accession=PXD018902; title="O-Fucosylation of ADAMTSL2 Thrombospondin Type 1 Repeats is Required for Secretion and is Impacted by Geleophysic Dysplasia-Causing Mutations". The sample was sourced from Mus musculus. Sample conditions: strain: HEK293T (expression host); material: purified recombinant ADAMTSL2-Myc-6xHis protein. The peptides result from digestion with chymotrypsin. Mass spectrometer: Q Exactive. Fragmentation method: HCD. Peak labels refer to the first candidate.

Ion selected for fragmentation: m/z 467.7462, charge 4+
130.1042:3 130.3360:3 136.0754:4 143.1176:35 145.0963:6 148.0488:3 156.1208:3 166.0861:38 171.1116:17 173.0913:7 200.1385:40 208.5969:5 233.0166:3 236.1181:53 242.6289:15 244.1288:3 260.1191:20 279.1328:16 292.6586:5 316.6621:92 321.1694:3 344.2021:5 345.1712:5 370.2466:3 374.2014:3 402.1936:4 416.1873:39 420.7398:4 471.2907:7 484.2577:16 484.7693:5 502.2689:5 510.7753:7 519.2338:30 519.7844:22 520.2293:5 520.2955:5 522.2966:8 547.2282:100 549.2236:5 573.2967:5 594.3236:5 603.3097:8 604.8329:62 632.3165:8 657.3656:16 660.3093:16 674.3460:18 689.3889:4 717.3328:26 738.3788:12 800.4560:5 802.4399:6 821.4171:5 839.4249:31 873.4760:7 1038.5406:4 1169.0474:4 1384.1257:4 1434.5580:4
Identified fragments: 166.0861 is y1; 594.3236 is y6; 738.3788 is y8; 839.4249 is y9; 484.2577 is y10^2; 519.7844 is y11^2; 604.8329 is y13^2; 416.1873 is b4; 208.5969 is b4^2; 547.2282 is b5; 660.3093 is b6; 717.3328 is b7; 821.4171 is y9-H2O; 510.7753 is y11-H2O^2; 519.2338 is a5; 632.3165 is a6; 143.1176 is internal IG-CO; 145.0963 is internal TA-CO; 171.1116 is internal IG; 173.0913 is internal TA; 200.1385 is internal AK; 244.1288 is internal TAA; 370.2466 is internal GIAK; 374.2014 is internal KTGS
ID: SGRDMIGIAKTGSGKTAAF
Confidence: 99%
Competing matches: none
Formula: C79H134N24O26S; Matched intensity: 59%; Bonds covered: 10 of 18; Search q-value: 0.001; Organism: Mus musculus; Measured neutral mass: 1866.956 Da